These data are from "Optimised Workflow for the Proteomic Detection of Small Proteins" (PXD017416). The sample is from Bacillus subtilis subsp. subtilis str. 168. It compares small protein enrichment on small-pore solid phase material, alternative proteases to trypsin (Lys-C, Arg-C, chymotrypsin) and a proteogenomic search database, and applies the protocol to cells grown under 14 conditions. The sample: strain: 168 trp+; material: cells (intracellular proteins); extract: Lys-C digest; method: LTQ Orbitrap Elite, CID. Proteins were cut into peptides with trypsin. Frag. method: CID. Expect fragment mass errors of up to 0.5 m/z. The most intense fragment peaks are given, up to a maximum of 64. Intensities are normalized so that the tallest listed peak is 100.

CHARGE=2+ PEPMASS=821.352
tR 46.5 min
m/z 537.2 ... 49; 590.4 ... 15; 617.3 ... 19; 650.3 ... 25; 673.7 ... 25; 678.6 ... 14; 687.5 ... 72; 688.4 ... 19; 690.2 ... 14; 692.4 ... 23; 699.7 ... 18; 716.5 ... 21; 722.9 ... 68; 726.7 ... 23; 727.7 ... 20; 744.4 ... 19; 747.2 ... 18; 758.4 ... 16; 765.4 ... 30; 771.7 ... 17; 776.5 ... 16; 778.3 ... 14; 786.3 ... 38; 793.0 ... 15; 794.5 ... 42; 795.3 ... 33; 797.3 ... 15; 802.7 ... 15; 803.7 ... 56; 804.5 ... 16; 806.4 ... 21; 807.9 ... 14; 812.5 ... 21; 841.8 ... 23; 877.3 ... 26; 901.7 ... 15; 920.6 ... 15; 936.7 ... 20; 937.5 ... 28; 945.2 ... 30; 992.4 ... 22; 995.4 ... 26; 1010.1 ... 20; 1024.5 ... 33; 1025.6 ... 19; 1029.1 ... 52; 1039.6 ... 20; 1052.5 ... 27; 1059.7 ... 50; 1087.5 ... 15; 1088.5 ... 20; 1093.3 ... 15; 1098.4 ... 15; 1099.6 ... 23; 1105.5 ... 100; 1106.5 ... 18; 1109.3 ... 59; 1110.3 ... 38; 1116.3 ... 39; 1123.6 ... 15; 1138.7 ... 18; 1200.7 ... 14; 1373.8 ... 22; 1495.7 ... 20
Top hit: FADNAADTADIGFDAQ [99%]
Molecular formula: C70H100N18O28
Bonds covered: 8 of 15
From protein: Flagellin (hag, P02968)
Protein positions: 202-217
Observed mass: 1640.689 Da
Assigned peaks:
m/z 537.2: y5
m/z 590.4: b6
m/z 650.3: y6
m/z 765.4: y7
m/z 806.4: b8
m/z 812.5: precursor-H2O 2+
m/z 877.3: b9
m/z 937.5: y9
m/z 992.4: b10
m/z 1052.5: y10
m/z 1087.5: b11-H2O
m/z 1088.5: b11-NH3
m/z 1105.5: b11
m/z 1106.5: b11 iso1
m/z 1123.6: y11
m/z 1495.7: b15